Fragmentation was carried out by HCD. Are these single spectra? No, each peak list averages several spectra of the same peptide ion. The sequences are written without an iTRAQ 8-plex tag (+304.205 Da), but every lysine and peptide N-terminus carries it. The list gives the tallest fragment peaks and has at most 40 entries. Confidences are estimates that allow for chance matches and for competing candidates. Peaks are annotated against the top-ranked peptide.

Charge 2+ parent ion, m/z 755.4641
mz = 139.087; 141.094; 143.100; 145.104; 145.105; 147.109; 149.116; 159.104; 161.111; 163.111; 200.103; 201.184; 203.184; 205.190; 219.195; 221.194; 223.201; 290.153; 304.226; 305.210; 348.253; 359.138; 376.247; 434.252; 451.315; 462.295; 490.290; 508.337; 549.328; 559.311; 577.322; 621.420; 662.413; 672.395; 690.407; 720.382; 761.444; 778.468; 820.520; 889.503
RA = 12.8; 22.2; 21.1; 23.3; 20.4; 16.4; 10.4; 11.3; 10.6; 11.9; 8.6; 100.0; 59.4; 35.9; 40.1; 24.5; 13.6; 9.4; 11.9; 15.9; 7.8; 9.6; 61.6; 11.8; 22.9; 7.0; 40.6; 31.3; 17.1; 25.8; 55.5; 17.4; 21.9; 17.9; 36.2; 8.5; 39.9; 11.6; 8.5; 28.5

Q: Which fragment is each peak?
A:
internal AQ: 200.103
intact tag: 305.210
a1: 348.253
b1: 376.247
y1: 451.315
a2: 462.295
b2: 490.290
y2: 508.337
a3: 549.328
b3-H2O: 559.311
b3: 577.322
y3: 621.420
a4: 662.413
b4-H2O: 672.395
b4: 690.407
b5: 761.444
y5: 820.520
b6: 889.503

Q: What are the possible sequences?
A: ANSLAQLGK
Conf.: secure, 99%

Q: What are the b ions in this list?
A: b1, b2, b3, b4, b5 and b6.

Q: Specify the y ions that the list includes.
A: y1, y2, y3 and y5.

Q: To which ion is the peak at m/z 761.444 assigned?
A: The peak at m/z 761.444 belongs to b5, i.e. the first 5 residues (ANSLA), charge 1+.